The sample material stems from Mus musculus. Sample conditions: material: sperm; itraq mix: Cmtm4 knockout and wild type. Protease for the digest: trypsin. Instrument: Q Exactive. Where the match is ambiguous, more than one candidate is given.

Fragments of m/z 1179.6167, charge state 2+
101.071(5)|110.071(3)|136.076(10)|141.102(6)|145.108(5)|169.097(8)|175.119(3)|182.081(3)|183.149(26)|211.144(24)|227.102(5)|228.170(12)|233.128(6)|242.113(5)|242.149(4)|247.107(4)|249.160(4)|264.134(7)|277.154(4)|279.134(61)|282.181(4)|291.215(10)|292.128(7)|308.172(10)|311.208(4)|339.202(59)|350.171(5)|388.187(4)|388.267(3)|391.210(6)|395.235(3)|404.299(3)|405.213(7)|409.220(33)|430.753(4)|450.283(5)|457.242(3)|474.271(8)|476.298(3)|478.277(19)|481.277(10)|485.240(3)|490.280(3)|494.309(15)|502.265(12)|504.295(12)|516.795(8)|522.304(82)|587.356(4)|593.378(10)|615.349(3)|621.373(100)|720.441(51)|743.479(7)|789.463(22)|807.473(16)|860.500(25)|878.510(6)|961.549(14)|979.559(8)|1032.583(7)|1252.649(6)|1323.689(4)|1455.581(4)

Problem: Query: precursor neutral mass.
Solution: 2357.219 Da, i.e. (m/z − 1.00728) × 2.

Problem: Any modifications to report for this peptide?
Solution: Yes, the peptide is modified: an iTRAQ 4-plex tag on the N-terminus.

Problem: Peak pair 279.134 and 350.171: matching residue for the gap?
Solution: Gap 71.037: alanine (A), residue mass 71.037.

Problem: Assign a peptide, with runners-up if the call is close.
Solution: [iTRAQ4plex]-YTIVVSATASDAAPLQYLAPY - 0.99

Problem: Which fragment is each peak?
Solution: 182.08 y1, 279.13 y2, 350.17 y3, 308.17 b1, 409.22 b2, 522.30 b3, 621.37 b4, 720.44 b5, 807.47 b6, 878.51 b7, 979.56 b8, 1252.65 b11, 1323.69 b12, 391.21 b2-18, 504.30 b3-18, 789.46 b6-18, 860.50 b7-18, 961.55 b8-18, 1032.58 b9-18, 494.31 a3, 593.38 a4, 141.10 internal-AP-28, 169.10 internal-AP, 183.15 internal-PL-28, 211.14 internal-PL, 242.15 internal-LQ, 249.16 internal-YL-28, 264.13 internal-QY-28, 277.15 internal-YL, 282.18 internal-APL, 292.13 internal-QY, 339.20 internal-PLQ, 405.21 internal-LQY, 502.27 internal-PLQY, 615.35 internal-PLQYL, 101.07 immonium Q, 136.08 immonium Y, 145.11 tag ion

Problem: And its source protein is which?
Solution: ATP synthase F(1) complex subunit alpha, mitochondrial (Atp5f1a, Q03265), residues 271 to 291.

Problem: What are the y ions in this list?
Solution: y1, y2 and y3.